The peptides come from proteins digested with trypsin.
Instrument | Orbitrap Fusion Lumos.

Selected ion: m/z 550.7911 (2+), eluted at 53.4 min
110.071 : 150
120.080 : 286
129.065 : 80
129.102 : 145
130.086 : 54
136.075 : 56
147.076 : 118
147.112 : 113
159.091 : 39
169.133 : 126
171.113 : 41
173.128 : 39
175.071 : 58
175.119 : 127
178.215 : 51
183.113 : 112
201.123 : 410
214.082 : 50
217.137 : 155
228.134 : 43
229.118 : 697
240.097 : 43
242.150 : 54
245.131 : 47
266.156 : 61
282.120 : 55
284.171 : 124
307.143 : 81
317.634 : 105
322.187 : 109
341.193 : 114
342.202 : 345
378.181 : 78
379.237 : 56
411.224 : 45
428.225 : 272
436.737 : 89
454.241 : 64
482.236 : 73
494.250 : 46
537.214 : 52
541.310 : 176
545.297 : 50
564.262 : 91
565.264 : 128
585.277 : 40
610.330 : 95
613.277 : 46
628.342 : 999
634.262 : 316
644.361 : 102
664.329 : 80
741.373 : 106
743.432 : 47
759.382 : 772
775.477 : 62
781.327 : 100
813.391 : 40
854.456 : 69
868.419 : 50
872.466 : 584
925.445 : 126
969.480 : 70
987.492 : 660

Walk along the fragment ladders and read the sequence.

The precursor at m/z 550.7911 with charge 2+ has a neutral mass of 1099.568 Da.

Reading the y ions from the C-terminus, with water plus a proton (19.018) as the start:
y1 147.112: +128.094 = K
y2 284.171: +137.059 = H
y3 341.193: +57.022 = G
y4 428.225: +87.032 = S
y5 541.310: +113.085 = L/I
y6 628.342: +87.032 = S
y7 759.382: +131.040 = M
y8 872.466: +113.084 = L/I
y9 987.492: +115.026 = D
The whole peptide (MH+) lies 113.08 above the last y ion, matching L/I

b ions in order from the N-terminus, measured from a proton (1.007):
b2 229.118: +228.111 = a gap that may be D + L/I, or E + V, or M + P (this step gives no order)
b3 342.202: +113.084 = L/I

We match the spectrum to IDLMSISGHK, calculated mass 1099.570 Da. These steps cannot tell L from I.

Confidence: very high
What each peak is:
m/z 147.112: y1
m/z 284.171: y2
m/z 341.193: y3
m/z 428.225: y4
m/z 541.310: y5
m/z 628.342: y6
m/z 759.382: y7
m/z 872.466: y8
m/z 436.737: y8^2+
m/z 987.492: y9
m/z 494.250: y9^2+
m/z 229.118: b2
m/z 342.202: b3
m/z 129.102: y1-H2O
m/z 130.086: y1-NH3
m/z 610.330: y6-H2O
m/z 741.373: y7-H2O
m/z 854.456: y8-H2O
m/z 969.480: y9-H2O
m/z 201.123: a2
m/z 217.137: internal-LM-CO
m/z 245.131: internal-LM
m/z 282.120: internal-SGH
m/z 110.071: H immonium